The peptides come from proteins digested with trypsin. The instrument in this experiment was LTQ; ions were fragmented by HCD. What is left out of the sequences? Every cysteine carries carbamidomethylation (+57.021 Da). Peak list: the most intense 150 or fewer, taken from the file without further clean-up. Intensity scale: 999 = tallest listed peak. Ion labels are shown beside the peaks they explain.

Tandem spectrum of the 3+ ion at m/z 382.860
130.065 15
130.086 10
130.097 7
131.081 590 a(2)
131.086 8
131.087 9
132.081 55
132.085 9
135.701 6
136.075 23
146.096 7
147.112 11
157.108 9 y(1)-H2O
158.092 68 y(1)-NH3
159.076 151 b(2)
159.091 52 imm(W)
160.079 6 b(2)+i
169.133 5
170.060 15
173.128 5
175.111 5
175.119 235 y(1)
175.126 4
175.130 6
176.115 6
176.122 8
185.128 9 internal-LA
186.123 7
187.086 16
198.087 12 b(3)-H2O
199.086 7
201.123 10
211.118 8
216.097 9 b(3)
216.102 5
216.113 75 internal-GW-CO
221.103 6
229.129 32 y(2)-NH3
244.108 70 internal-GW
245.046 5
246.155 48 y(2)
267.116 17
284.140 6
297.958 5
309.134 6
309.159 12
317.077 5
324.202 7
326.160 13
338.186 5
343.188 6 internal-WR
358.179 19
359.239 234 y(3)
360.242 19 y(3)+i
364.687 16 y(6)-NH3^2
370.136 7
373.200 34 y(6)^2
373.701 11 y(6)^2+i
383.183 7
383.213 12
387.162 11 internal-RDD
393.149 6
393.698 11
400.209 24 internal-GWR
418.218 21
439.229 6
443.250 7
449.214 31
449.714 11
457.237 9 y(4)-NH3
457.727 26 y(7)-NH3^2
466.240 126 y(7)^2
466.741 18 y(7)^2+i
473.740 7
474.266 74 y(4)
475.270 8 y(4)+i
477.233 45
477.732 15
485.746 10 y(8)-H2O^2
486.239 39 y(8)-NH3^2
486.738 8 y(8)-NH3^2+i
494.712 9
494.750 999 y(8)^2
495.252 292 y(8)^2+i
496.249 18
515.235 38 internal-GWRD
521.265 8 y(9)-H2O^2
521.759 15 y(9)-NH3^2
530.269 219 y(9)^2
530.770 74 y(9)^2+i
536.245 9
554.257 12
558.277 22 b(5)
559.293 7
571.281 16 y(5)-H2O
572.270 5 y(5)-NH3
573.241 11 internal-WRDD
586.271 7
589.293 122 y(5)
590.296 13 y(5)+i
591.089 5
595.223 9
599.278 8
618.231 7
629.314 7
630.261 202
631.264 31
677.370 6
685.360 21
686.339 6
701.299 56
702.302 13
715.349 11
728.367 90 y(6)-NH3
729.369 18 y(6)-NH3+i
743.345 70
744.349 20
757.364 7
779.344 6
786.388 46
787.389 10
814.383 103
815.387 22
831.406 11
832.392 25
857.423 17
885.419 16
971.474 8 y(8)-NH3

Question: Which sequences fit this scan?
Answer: SAGWRDDLAR (0.99)

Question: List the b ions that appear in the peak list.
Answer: b2, b3 and b5.

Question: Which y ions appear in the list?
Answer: y1, y2, y3, y4, y5, y6, y7, y8 and y9.

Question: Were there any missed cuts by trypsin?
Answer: The enzyme failed to cut after R5, giving a count of 1.